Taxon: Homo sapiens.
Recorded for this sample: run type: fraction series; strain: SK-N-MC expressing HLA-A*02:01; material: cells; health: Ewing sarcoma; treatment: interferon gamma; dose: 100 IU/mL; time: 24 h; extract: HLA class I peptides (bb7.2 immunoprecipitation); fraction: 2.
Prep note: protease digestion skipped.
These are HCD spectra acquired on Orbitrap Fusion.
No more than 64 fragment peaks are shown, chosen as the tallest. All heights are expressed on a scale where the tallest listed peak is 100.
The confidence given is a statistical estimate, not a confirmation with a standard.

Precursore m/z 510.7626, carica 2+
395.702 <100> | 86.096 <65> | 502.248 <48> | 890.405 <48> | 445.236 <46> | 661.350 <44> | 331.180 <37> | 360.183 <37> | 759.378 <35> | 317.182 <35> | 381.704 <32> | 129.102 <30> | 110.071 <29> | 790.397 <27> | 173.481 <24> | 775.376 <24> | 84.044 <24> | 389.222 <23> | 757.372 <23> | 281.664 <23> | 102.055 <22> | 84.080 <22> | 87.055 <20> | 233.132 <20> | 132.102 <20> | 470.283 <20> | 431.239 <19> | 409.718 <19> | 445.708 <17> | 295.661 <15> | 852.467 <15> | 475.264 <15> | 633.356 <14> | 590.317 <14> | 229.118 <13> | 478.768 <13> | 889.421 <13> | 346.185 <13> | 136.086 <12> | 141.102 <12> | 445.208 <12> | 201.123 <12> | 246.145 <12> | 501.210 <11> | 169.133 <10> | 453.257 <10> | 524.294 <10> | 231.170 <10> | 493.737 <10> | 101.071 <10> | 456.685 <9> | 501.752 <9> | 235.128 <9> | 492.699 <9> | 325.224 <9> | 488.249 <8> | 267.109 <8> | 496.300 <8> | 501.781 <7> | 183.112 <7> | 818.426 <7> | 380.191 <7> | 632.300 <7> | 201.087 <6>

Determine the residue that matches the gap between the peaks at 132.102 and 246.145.
The difference is 114.043, which corresponds to asparagine (N), residue mass 114.043.

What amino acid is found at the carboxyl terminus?
L/I (leucine or isoleucine).

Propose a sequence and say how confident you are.
KIM(+15.99)GSQNNL 99%

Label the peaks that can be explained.
  132.102 y1
  246.145 y2
  488.249 y4
  632.300 y6
  389.222 b3
  775.376 b7
  889.421 b8
  229.118 y2-NH3
  325.224 b3-CH4SO
  757.372 b7-H2O
  501.752 precursor-H2O²⁺
  502.248 precursor-NH3²⁺
  84.044 Q-NH3 immonium
  84.080 K-NH3 immonium
  86.096 L/I immonium
  87.055 N immonium
  101.071 Q immonium
Likely interfering peptide: APQRAHEVL [z=2] - y2 231.170, b4 453.257, b5 524.294, b6 661.350, b7 790.397, y7 852.467